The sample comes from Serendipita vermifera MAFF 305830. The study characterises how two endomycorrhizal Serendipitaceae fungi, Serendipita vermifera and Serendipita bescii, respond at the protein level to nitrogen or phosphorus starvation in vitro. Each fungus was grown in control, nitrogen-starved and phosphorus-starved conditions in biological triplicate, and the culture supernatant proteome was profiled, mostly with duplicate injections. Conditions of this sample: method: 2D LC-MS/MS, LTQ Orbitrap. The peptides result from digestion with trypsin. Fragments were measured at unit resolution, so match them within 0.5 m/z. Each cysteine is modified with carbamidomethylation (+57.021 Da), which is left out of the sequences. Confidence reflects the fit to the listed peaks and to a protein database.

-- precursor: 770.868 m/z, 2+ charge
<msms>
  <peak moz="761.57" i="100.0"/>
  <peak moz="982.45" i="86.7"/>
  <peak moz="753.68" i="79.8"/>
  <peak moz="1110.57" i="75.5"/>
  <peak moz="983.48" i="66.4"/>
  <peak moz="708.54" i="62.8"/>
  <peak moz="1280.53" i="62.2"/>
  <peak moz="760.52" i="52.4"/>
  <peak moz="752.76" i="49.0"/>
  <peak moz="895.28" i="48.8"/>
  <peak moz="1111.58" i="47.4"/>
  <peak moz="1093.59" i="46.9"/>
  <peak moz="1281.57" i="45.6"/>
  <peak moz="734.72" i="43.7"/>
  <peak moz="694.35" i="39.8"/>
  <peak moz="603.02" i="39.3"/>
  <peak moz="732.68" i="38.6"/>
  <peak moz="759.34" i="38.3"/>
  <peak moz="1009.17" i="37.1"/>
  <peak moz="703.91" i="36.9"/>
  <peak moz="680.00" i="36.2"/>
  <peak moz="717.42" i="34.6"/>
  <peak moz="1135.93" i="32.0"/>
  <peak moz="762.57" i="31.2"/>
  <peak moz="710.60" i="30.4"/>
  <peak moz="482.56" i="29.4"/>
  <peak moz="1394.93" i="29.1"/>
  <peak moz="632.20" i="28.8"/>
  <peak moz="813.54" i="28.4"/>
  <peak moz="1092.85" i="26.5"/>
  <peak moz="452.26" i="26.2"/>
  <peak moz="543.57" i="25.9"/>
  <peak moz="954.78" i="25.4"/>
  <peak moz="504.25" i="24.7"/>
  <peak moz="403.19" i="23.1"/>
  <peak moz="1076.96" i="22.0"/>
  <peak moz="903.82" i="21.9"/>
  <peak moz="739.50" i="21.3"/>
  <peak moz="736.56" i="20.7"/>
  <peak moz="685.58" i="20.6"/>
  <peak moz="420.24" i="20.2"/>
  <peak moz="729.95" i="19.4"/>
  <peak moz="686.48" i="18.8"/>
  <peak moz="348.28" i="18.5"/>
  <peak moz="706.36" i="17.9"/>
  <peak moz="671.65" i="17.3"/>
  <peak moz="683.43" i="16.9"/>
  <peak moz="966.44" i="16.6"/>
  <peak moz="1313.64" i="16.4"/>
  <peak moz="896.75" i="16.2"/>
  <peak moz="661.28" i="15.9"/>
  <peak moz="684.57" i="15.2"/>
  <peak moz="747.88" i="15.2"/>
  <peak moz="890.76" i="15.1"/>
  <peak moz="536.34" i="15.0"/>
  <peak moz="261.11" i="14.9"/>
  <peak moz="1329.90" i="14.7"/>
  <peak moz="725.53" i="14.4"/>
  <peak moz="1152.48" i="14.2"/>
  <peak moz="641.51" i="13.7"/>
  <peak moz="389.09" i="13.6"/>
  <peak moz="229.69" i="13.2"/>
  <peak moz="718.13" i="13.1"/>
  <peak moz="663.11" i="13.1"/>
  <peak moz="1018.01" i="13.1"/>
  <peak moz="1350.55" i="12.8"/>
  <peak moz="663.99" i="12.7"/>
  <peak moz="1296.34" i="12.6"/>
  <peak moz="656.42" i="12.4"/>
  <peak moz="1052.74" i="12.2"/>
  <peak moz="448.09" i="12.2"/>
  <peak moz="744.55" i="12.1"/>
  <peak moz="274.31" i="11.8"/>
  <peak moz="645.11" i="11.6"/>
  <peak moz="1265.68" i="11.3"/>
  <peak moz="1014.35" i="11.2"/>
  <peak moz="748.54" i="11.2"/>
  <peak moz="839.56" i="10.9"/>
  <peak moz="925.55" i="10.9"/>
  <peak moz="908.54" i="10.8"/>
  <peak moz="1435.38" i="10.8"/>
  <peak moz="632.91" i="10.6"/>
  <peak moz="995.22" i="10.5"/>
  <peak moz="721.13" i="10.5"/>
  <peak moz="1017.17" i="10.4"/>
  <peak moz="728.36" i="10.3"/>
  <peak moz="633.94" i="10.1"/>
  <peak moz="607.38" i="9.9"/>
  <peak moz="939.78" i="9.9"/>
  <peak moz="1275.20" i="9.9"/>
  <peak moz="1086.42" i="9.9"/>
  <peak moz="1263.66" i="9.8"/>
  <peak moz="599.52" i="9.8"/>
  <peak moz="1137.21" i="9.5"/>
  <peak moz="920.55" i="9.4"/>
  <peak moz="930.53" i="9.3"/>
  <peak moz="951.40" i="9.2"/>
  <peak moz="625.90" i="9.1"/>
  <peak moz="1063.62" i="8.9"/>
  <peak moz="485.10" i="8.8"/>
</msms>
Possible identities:
1. MEGLQSYEVDLEK (0.99)
Elemental formula: C66H105N15O25S
Matched intensity: 26%
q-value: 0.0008
From protein: HMA domain-containing protein (M408DRAFT_329255, A0A0C2XI92)
Position in protein: 27-39
Species: Serendipita vermifera
Residues the ladder does not order: M1-E2, G3-L4, Y7-V9, E12-K13
Fragment ions: 261.11 b2, 389.09 y3, 403.19 a4, 504.25 y4, 761.57 precursor-H2O 2+, 895.28 y7, 982.45 y8, 983.48 y8 iso1, 1110.57 y9, 1111.58 y9 iso1, 1152.48 b10, 1265.68 b11, 1280.53 y11, 1281.57 y11 iso1